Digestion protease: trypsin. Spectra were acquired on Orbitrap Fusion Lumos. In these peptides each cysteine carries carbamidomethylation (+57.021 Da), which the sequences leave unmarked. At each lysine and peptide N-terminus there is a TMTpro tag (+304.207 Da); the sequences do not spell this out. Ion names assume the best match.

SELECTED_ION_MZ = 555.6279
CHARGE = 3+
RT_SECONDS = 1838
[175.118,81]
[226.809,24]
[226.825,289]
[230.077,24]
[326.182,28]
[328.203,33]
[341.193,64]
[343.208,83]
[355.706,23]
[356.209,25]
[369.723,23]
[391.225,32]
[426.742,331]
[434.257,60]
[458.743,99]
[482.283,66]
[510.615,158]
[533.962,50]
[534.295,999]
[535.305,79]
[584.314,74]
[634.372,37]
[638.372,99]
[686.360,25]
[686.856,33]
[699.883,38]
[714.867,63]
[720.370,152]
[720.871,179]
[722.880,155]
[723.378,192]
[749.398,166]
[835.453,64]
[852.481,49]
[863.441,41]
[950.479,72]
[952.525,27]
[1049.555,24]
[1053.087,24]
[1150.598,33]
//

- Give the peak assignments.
  175.118 = y(1); 343.208 = y(3); 328.203 = y(6)++; 458.743 = y(8)++; 434.257 = b(1); 535.305 = b(2); 634.372 = b(3); 749.398 = b(4); 863.441 = b(5); 326.182 = y(3)-NH3; 482.283 = y(4)-NH3; 638.372 = y(6)-NH3; 852.481 = y(8)-CH4SO; 426.742 = y(8)-CH4SO++; 534.295 = parent-CH4SO+++

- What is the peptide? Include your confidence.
  ETVDNM(+15.99)GVRPAR
Confidence in the match: 99%
Alternatives: none